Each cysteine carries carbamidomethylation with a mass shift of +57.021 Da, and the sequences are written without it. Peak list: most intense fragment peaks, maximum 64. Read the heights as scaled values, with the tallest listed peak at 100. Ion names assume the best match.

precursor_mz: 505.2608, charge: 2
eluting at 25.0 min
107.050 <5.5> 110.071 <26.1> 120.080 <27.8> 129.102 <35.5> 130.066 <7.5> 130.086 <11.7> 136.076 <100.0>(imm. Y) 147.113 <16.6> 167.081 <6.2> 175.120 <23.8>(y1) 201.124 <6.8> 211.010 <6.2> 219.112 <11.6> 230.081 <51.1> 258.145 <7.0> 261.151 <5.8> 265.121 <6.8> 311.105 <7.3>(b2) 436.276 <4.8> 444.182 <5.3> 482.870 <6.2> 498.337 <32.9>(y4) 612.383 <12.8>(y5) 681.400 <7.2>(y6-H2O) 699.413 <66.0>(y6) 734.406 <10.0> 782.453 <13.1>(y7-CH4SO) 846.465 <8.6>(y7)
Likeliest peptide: YM[Oxidation]SNPLLR - confident
Mods: oxidation on M2; Chemical formula: C44H72N12O13S; Theoretical neutral mass: 1008.5063 Da; Intensity explained: 51%; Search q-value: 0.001; Measured neutral mass: 1008.507 Da; Residues whose order the peaks leave open: P5-L7

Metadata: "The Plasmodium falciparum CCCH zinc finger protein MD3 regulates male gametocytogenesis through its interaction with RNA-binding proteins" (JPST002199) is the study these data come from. Peptides were produced with trypsin as the protease. Fragmentation technique: HCD.